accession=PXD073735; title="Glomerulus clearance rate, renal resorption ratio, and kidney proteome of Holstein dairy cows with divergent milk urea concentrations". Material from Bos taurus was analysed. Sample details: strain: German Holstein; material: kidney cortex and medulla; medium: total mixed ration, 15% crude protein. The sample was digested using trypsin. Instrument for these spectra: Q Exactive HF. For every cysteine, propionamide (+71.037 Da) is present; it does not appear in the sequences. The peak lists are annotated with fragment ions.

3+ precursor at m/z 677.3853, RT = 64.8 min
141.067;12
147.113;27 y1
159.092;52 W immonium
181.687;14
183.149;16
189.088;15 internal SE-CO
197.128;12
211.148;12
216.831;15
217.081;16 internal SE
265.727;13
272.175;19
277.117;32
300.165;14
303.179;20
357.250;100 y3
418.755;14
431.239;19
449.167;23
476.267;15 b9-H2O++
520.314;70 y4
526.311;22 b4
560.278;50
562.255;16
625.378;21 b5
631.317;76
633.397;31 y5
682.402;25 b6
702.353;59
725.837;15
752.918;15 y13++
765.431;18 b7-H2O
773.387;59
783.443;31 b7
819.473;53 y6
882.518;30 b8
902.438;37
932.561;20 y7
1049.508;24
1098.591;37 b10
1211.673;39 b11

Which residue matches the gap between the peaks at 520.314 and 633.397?
The gap is 113.083, which matches leucine or isoleucine (L/I), residue mass 113.084.

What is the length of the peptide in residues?
17 residues in total.

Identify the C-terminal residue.
Lysine [K].

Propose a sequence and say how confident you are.
1) RLQQVGTVSELWIYPIK | 99%
Likely interfering peptide: GDFELQGYAFEAAAEQQR, 3+, precursor 677.31. Ions: y2 303.179, y3 431.239, b4 449.167, y4 560.278, b5 562.255, y5 631.317, y6 702.353, y7 773.387, y8 902.438, y9 1049.508